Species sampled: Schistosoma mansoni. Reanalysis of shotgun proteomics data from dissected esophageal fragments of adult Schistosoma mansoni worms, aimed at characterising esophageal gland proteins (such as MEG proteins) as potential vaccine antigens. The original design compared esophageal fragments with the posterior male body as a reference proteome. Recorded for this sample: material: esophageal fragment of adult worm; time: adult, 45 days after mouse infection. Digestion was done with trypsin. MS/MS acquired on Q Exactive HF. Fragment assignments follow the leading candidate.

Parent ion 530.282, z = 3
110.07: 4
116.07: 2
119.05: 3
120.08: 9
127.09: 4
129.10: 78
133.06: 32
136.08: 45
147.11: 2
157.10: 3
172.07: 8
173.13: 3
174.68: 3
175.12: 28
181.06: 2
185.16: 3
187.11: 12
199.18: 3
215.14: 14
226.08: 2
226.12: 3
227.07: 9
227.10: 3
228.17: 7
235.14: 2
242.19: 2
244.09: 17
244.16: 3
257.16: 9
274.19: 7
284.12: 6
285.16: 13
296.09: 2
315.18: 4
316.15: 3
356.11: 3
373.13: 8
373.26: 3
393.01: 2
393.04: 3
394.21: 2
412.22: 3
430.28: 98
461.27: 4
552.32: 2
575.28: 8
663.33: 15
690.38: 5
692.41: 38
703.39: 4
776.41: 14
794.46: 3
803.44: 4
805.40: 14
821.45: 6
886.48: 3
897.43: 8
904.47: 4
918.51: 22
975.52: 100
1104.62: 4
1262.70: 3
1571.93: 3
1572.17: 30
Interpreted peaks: internal-VG-CO at 129.10 | Imm-Y at 136.08 | internal-VG at 157.10 | y1 at 175.12 | b2-H2O at 226.08 | b2-NH3 at 227.07 | internal-PE at 227.10 | internal-LK at 242.19 | b2 at 244.09 | y2-NH3 at 257.16 | y2 at 274.19 | internal-GPE at 284.12 | b3-NH3 at 356.11 | b3 at 373.13 | y3 at 373.26 | internal-KGPE at 412.22 | y4 at 430.28 | y10^2 at 552.32 | y6 at 692.41 | y7-H2O at 803.44 | y7 at 821.45 | b8 at 897.43 | y8 at 918.51 | y9 at 975.52
Best hit: DQELKGPEYVGVVR
Confidence: very strong, 99%
Modifications: none; Chemical formula: C70H113N19O23; Calculated mass: 1587.8257 Da; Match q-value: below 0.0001; Precursor neutral mass: 1587.824 Da; Residues the ladder does not order: D1-Q2, Y9-V10
Another precursor seems to contribute: NGLISDLSNK, charge 2, m/z 530.78; its peaks: y1 at 147.11 | b2 at 172.07 | b3 at 285.16 | y4 at 461.27 | y6 at 663.33 | y7 at 776.41